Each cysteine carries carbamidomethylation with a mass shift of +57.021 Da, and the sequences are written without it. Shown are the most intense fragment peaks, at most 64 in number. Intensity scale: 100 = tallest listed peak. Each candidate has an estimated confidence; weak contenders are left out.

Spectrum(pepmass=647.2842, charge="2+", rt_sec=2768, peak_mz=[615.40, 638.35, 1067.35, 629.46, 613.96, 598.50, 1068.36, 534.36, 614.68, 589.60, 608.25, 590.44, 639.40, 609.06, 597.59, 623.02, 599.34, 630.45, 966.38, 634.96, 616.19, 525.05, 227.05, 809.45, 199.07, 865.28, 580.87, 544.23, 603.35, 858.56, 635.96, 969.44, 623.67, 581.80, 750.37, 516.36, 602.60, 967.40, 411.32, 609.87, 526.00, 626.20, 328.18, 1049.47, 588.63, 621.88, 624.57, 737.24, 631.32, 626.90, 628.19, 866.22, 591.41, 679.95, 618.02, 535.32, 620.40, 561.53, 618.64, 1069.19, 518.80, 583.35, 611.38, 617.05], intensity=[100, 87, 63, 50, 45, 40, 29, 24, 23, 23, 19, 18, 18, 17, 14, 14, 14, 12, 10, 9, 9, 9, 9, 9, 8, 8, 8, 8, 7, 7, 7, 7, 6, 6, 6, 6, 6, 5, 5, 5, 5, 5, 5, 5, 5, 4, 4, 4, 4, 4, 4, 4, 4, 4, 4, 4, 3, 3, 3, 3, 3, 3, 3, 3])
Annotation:
- y5, 583.35
- y6 +S[Phospho], 750.37
- y7 +D, 865.28
- y9 +TT, 1067.35
- y9²⁺, 534.36
- b2 +LI, 227.05
- b3 +T, 328.18
- b5 +TD, 544.23
- y9-H3PO4, 969.44
- b10-H3PO4, 1049.47
- a2, 199.07
- a5, 516.36
- y8 or b9-H2O, 966.38
- prec-H3PO4²⁺, 598.50
- prec-H2O²⁺, 638.35
- y7 isotope, 866.22
- y9 isotope, 1068.36
Candidate sequences:
- LITTDS[Phospho]DGTYK [85%]
- LITTDSDGT[Phospho]YK [10%]
Modifications: phosphorylation on S6 | Elemental formula: C52H85N12O24P | Monoisotopic mass: 1292.5537 Da | Mass error: +0.1 ppm | Matched intensity: 37% | Backbone bonds with an ion: 5 of 10 | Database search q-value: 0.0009 | Precursor neutral mass: 1292.554 Da | Residues whose order the peaks leave open: D7-K11

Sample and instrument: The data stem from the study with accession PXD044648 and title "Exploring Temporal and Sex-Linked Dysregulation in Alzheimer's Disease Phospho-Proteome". The sample was sourced from Mus musculus. Proteolytic enzyme: trypsin. Acquisition: CID on LTQ Orbitrap Elite. Low-resolution MS/MS; allow 0.5 m/z on fragment masses.